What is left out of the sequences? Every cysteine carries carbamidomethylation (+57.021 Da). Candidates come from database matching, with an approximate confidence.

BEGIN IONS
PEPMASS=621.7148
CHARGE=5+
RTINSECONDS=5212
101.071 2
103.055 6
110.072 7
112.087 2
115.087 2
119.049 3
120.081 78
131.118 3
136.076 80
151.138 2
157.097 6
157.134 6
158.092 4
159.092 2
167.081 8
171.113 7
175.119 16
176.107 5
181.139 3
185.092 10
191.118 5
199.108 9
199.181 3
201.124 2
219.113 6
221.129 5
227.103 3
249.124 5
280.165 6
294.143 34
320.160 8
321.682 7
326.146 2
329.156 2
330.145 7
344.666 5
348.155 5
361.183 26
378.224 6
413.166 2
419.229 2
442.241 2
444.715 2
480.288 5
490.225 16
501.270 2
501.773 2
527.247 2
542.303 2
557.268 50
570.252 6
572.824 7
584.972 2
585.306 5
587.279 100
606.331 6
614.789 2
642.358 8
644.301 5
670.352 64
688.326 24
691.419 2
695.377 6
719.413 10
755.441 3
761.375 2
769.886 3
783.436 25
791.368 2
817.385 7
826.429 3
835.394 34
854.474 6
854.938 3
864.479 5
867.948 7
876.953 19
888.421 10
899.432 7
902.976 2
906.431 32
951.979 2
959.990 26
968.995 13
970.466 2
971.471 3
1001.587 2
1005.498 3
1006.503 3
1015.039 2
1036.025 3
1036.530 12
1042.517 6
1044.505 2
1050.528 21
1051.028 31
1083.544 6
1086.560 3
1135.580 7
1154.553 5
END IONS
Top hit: N[Deamidated]GRVEIIANDQGNRITPSYVAFTPEGER
P(correct): 0.99
Modified residues: deamidation on N1
Chemical formula: C133H210N40O46
Calculated mass: 3103.5323 Da
Mass error: +1.7 ppm
Explained intensity: 83%
From protein: Endoplasmic reticulum chaperone BiP (HSPA5, P11021)
Taxon: Homo sapiens
Order not fixed by the main ion series: N1-R3, V4-E5, N9-D10, Q11-R14, P17-S18, G26-E27
Interpreted peaks:
587.279,y5
136.076,imm. Y
120.081,imm. F
670.352,b6
557.268,b5
294.143,y5^2+
835.394,y7
906.431,y8
1051.028,b19^2+ isotope
361.183,y3
959.990,b18-18^2+
783.436,b7
688.326,y6
1050.528,b19^2+
876.953,b16^2+
175.119,y1
490.225,y4
968.995,b18^2+
888.421,y8-18
185.092,internal-PS
199.108,internal-TP
167.081,internal-PS-18
320.160,internal-AFT
642.358,a6
867.948,b16-18^2+
1135.580,b21^2+
171.113,internal-VA
817.385,y7-18
330.145,internal-PSY-18
570.252,y5-17
854.474,b8
157.097,internal-PS-28
219.113,internal-AF
1083.544,b10
344.666,y6^2+
191.118,internal-AF-28
221.129,internal-FT-28
348.155,internal-PSY
585.306,b16^3+ isotope
249.124,internal-FT
158.092,y1-17
769.886,b14^2+
755.441,a7
227.103,internal-PE
1006.503,y9 isotope
1005.498,y9
826.429,b15^2+
442.241,internal-GRVE
419.229,b8-17^2+
101.071,imm. Q
329.156,b3
584.972,b16^3+
413.166,internal-PEGE
761.375,b14-17^2+
444.715,y8-18^2+
112.087,imm. R-17

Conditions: The biological source of the sample is Homo sapiens. Experimental condition: material: T lymphocyte nuclei; extract: TiO2 phosphopeptide enrichment; silac mix: resting vs IL-2 stimulated 5 min. The digestion used trypsin. The experiment used HCD for fragmentation.